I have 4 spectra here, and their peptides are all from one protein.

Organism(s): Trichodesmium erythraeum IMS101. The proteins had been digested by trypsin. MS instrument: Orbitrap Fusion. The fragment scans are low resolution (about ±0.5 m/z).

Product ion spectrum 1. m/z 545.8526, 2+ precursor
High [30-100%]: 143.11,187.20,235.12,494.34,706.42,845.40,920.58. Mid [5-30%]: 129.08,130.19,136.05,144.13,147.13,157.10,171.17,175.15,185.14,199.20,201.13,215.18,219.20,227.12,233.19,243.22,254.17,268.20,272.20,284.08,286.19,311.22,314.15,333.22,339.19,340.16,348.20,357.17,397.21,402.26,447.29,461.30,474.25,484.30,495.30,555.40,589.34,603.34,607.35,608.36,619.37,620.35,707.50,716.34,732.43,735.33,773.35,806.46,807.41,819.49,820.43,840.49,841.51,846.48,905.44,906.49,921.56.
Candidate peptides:
* AVTLVLPHLK, secure, 99%
Assignments: 129.08 = y1-18, 143.11 = a2, 147.13 = y1, 171.17 = b2, 254.17 = b3-18, 272.20 = b3, 357.17 = a4, 397.21 = y3, 484.30 = b5, 494.34 = y4, 495.30 = y4 isotope, 607.35 = y5, 706.42 = y6, 707.50 = y6 isotope, 819.49 = y7, 820.43 = y7 isotope, 920.58 = y8, 921.56 = y8 isotope

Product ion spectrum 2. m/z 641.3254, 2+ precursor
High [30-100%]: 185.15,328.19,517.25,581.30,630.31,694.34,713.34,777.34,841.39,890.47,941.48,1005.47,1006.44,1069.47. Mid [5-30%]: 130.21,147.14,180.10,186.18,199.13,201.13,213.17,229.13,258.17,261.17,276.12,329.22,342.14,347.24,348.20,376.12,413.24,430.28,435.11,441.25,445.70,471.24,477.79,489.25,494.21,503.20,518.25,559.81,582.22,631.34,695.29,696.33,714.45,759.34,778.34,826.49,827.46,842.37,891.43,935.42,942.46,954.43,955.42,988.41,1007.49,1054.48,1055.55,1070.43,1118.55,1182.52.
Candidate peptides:
* VLDLM(ox)LSM(ox)AEK, secure, 99%
Assignments: 130.21 = y1-17, 147.14 = y1, 185.15 = a2, 213.17 = b2, 258.17 = y2-18, 276.12 = y2, 328.19 = b3, 347.24 = y3, 413.24 = a4, 441.25 = b4, 477.79 = y8^2, 494.21 = y4, 581.30 = y5, 582.22 = y5 isotope, 694.34 = y6, 695.29 = y6 isotope, 841.39 = y7, 842.37 = y7 isotope, 935.42 = b8, 954.43 = y8, 955.42 = y8 isotope, 988.41 = b9-18, 1069.47 = y9, 1070.43 = y9 isotope, 1182.52 = y10

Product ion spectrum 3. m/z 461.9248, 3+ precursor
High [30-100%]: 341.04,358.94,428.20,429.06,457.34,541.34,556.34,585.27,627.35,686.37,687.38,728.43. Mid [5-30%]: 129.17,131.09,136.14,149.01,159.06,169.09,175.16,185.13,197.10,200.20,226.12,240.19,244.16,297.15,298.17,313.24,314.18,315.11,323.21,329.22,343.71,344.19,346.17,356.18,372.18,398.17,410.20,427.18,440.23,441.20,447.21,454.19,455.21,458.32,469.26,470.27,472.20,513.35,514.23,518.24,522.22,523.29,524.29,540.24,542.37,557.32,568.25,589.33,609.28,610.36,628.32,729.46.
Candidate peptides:
* SAAQNIIPAATGAAK, secure, 99%
Assignments: 131.09 = a2, 159.06 = b2, 329.22 = y4-17, 343.71 = y8^2, 346.17 = y4, 398.17 = b8^2, 447.21 = y5, 454.19 = b5-18, 455.21 = b5-17, 469.26 = b10^2, 472.20 = b5, 518.24 = y6, 568.25 = b6-17, 585.27 = b6, 589.33 = y7, 686.37 = y8, 687.38 = y8 isotope

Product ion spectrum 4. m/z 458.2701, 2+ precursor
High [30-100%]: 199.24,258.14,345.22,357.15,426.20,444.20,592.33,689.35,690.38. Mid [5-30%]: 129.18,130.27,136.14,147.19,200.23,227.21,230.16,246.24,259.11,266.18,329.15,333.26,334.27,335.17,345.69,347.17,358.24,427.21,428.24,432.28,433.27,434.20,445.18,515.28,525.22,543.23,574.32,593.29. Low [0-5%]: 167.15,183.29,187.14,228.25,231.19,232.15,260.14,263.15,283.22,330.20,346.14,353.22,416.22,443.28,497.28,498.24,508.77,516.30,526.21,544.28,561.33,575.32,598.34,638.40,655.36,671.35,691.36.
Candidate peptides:
* LIPC(cam)VSVK, secure, 99%
Assignments: 129.18 = y1-18, 147.19 = y1, 199.24 = a2, 227.21 = b2, 246.24 = y2, 333.26 = y3, 345.22 = y6^2, 432.28 = y4, 433.27 = y4 isotope, 574.32 = y5-18, 592.33 = y5, 593.29 = y5 isotope, 671.35 = y6-18, 689.35 = y6, 690.38 = y6 isotope

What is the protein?
Glyceraldehyde-3-phosphate dehydrogenase (Tery_2881, Q110M1).

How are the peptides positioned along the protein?
LIPCVSVK (72-79), SAAQNIIPAATGAAK (204-218), AVTLVLPHLK (219-228), VLDLMLSMAEK (327-337).

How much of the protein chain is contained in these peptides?
Out of 342 residues, 44; that is 13%.